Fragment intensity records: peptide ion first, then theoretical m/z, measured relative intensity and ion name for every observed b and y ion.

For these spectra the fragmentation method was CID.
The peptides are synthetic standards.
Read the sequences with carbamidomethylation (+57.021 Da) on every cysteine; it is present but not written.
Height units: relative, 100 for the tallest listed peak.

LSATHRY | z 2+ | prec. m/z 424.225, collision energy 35
182.081:10 y1
201.123:18 b2
272.160:2 b3
288.648:11 y4++
324.167:80 y5++
333.688:32 b6++
338.182:17 y2
367.683:100 y6++
373.208:29 b4
475.241:36 y3
510.267:6 b5
576.289:40 y4
647.326:60 y5
666.368:7 b6
734.358:22 y6

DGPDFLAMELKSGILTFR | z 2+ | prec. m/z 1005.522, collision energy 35
385.135:1 b4
423.235:3 y3
532.204:2 b5
536.319:6 y4
609.297:2 b11++
645.288:3 b6
649.403:2 y5
683.382:3 y12++
706.425:15 y6
716.325:5 b7
739.924:4 y13++
793.457:39 y7
794.408:3 b15++
813.458:24 y14++
847.365:4 b8
870.971:7 y15++
918.466:1 b17++
919.498:7 y16++
921.552:24 y8
948.008:100 y17++
976.408:16 b9
1034.636:24 y9
1089.492:10 b10
1163.678:22 y10
1217.587:3 b11
1294.719:31 y11
1304.619:7 b12
1361.641:2 b13
1365.756:38 y12
1474.725:4 b14
1478.840:12 y13
1587.809:3 b15
1625.908:2 y14
1688.856:1 b16
1835.925:2 b17

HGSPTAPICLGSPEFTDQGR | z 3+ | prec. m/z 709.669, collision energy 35
232.140:6 y2
240.614:3 b5++
276.132:2 b6++
282.120:5 b3
288.640:3 y5++
324.659:16 b7++
360.199:11 y3
362.175:2 y6++
379.172:3 b4
381.201:6 b8++
426.696:2 y7++
461.216:19 b9++
475.226:67 y4
480.220:6 b5
517.758:48 b10++
518.738:22 y9++
546.269:42 b11++
547.249:23 y10++
551.257:56 b6
576.274:33 y5
589.785:88 b12++
603.791:23 y11++
638.311:14 b13++
648.310:8 b7
683.806:31 y12++
723.342:27 y6
740.348:5 y13++
761.394:31 b8
776.367:23 b15++
788.875:22 y14++
824.393:2 y15++
826.891:23 b16++
852.385:14 y7
874.917:5 y16++
884.404:11 b17++
921.425:35 b9
923.444:7 y17++
948.433:28 b18++
949.437:100 y8
966.960:12 y18++
976.944:8 b19++
995.470:2 y19++
1034.509:26 b10
1036.469:22 y9
1091.530:11 b11
1093.491:30 y10
1178.562:31 b12
1206.575:4 y11

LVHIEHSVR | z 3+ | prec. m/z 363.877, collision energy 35
175.119:3 y1
213.160:9 b2
249.643:3 y4++
274.187:1 y2
314.164:2 y5++
350.219:5 b3
370.706:4 y6++
439.236:100 y7++
488.770:15 y8++
498.278:3 y4
627.321:6 y5
740.405:2 y6

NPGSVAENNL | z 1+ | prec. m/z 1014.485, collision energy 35
360.188:2 y3
455.225:6 b5
489.230:1 y4
526.262:14 b6
560.267:9 y5
655.305:27 b7
659.336:6 y6
746.368:9 y7
769.348:24 b8
803.389:23 y8
883.390:36 b9
900.442:100 y9

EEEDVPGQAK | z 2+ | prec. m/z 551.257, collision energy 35
259.092:2 b2
403.230:2 y4
422.214:2 y8++
486.735:1 y9++
500.283:100 y5
503.162:2 b4
599.351:5 y6
602.230:6 b5
714.378:5 y7
843.421:5 y8

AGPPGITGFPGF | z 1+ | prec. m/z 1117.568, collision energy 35
320.160:1 y3
467.229:1 y4
493.277:3 b6
594.325:6 b7
625.298:5 y6
651.346:3 b8
738.382:3 y7
798.414:100 b9
892.456:5 y9
895.467:4 b10
952.489:26 b11
989.509:70 y10
1046.531:1 y11

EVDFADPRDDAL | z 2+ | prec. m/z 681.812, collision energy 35
203.139:1 y2
229.118:5 b2
343.677:2 y6++
344.145:7 b3
401.190:3 y7++
433.193:2 y4
436.709:2 y8++
465.719:2 b8++
491.214:7 b4
510.243:12 y9++
523.233:4 b9++
562.251:20 b5
567.757:15 y10++
580.746:19 b10++
589.294:9 y5
616.265:100 b11++
617.291:41 y11++
686.347:49 y6
774.330:2 b7
801.374:63 y7
872.411:46 y8
930.432:2 b8
1019.479:15 y9
1045.458:2 b9
1134.506:25 y10
1160.485:4 b10
1231.523:2 b11

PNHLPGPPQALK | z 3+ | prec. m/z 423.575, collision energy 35
147.113:4 y1
175.085:3 b3++
212.103:2 b2
231.627:3 b4++
260.197:2 y2
278.676:3 y5++
280.153:3 b5++
308.664:8 b6++
327.203:27 y6++
331.234:5 y3
349.162:19 b3
355.713:2 y7++
357.190:14 b7++
404.240:100 y8++
405.716:21 b8++
459.293:3 y4
460.782:6 y9++
462.246:24 b4
469.746:14 b9++
505.264:17 b10++
529.311:5 y10++
556.345:36 y5
559.299:2 b5
561.806:8 b11++
586.333:4 y11++
616.320:16 b6
653.398:9 y6
710.420:7 y7
807.472:9 y8